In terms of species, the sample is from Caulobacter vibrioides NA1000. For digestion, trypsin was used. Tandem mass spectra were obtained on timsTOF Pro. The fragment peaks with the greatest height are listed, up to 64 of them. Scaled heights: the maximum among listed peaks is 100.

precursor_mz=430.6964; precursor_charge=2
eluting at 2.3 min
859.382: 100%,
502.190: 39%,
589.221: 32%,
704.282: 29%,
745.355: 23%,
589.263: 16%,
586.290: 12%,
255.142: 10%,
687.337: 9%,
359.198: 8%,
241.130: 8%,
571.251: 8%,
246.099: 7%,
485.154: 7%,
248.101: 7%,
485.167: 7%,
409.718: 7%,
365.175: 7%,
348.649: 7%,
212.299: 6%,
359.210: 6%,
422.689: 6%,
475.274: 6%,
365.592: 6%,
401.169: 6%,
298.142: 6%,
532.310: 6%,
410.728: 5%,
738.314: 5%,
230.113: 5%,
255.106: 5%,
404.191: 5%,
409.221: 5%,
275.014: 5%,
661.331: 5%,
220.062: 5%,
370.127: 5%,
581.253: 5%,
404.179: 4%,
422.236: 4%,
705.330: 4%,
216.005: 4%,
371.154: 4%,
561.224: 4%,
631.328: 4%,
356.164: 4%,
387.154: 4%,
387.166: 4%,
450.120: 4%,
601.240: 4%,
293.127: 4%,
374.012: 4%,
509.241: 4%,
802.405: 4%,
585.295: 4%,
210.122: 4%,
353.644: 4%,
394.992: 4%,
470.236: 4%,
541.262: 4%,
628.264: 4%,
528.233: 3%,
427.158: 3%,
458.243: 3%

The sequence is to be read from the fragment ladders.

Neutral precursor mass: 859.378 Da, from m/z 430.6964 at charge 2+.

We read the y series from the C-terminus, starting from water plus a proton (19.018):
y 359.198: +340.180 = a gap, not read here
y 589.263: +230.065 = perhaps D + D
y 745.355: +156.092 = R
Intact peptide (MH+) less the final y ion: 115.03 = D

b series read N-terminus first; origin at a proton (1.007):
b 387.166: +386.159 = a gap, not read here
b 502.190: +115.024 = D
b 589.221: +87.031 = S
Gap between the last b ion and the whole peptide (MH+, less water): 253.15 = tentatively P + R, order unknown

The complement of y 589.263 lies 115.04 from b 387.166: D

Putting the steps together: DRDDS(253.15 Da). This is not a full sequence.

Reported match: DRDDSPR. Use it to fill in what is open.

Gap 253.15 -> PR (253.154)
The whole peptide comes to 859.378 Da, against 859.378 measured.

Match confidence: 99%
Assignments:
- b2-NH3, 255.11
- y2-NH3, 255.14
- y3, 359.20
- b3, 387.17
- b4-NH3, 485.17
- b4, 502.19
- a5, 561.22
- y5-H2O, 571.25
- b5, 589.22
- y5, 589.26
- y6, 745.36